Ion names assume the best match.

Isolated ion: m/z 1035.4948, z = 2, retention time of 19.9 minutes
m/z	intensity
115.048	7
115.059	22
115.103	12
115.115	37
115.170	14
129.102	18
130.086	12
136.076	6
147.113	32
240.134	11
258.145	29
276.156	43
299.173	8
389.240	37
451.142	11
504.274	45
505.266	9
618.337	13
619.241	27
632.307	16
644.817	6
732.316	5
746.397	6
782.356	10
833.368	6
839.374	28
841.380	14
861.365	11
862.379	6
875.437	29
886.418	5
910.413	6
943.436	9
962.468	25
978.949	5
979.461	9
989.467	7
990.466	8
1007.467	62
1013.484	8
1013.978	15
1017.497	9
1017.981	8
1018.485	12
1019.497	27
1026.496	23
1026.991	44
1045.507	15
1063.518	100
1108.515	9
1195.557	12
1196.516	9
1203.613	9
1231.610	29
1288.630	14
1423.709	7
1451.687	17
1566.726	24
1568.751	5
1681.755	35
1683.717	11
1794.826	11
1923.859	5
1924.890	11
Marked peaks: y1-H2O = 129.102 | y1-NH3 = 130.086 | Imm-Y = 136.076 | y1 = 147.113 | y2-H2O = 258.145 | y2 = 276.156 | b3 = 299.173 | y3 = 389.240 | y4 = 504.274 | b5 = 618.337 | internal-PAGYDD = 619.241 | b12++ = 644.817 | b6 = 746.397 | y6 = 782.356 | y7 = 839.374 | b15++ = 841.380 | b7 = 875.437 | y15++ = 886.418 | y8 = 910.413 | y16++ = 943.436 | b8 = 962.468 | y17++ = 978.949 | y9-H2O = 989.467 | y9-H2O M+1 = 990.466 | y9 = 1007.467 | prec-H2O++ = 1026.496 | prec-NH3++ = 1026.991 | b9-H2O = 1045.507 | b9 = 1063.518 | y10 = 1108.515 | y11 = 1195.557 | a11 = 1203.613 | b11 = 1231.610 | b12 = 1288.630 | b13 = 1451.687 | b14 = 1566.726 | b15 = 1681.755 | b16 = 1794.826 | b17 = 1923.859
Rank 1: LANYRQESTPAGYDDIEK (prob. 99%)
PTMs: none
Calculated mass: 2068.9702 Da
Error: +2.4 ppm
Intensity explained: 74%
Bonds covered: 16 of 17
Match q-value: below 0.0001
Protein match: Putative membrane protein (Celly_0086, F0RFW1)
Taxon: Cellulophaga lytica
Neutral mass: 2068.975 Da
Residues the ladder does not order: Y4-R5

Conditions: The study's record names Cellulophaga lytica and Pseudosulfitobacter pseudonitzschiae. The sample: material: cells from agar colonies; medium: RMAR agar (1.2% agar). Digestion of the proteins employed trypsin. Note that the data were acquired on Orbitrap Exploris 480 with HCD fragmentation.